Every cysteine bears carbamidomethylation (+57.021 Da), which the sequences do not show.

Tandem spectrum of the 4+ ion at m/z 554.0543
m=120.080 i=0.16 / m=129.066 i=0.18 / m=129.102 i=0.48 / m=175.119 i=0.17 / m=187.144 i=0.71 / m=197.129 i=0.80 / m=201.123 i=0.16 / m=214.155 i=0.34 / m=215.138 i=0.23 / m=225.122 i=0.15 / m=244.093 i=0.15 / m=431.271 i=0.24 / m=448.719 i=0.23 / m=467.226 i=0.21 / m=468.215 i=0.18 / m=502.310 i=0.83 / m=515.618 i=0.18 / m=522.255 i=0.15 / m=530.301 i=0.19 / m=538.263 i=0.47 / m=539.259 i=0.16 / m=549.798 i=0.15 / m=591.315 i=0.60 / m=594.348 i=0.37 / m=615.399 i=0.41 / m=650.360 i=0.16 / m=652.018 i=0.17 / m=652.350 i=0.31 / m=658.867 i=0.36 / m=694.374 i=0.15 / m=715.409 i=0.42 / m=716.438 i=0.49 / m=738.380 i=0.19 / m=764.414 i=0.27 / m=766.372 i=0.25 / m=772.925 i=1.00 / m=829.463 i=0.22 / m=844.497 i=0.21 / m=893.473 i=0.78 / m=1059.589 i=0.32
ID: QIQDAIDLEKSQQTLAQKR
Confidence: 0.99
Modified residues: none; Mass error: +3.1 ppm; Intensity explained: 72%; Cleavages seen: 12 of 18; Neutral mass: 2212.188 Da
Marked peaks:
mz,ion
175.119,y1
431.271,y3
502.310,y4
615.399,y5
716.438,y6
844.497,y7
1059.589,y9
530.301,y9^2
594.348,y10^2
658.867,y11^2
715.409,y12^2
772.925,y13^2
515.618,y13^3
829.463,y14^2
650.360,y11-17^2
764.414,y13-17^2
225.122,b2-17
467.226,b4-18
468.215,b4-17
538.263,b5-18
766.372,b7-18
214.155,a2
549.798,precursor-17^4
187.144,internal-TL-28
197.129,internal-TL-18
215.138,internal-TL
244.093,internal-QD

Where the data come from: Species listed for the study: Mus musculus and Heterocephalus glaber. The protein sample was treated with trypsin for digestion. These are HCD spectra acquired on Orbitrap Exploris 480.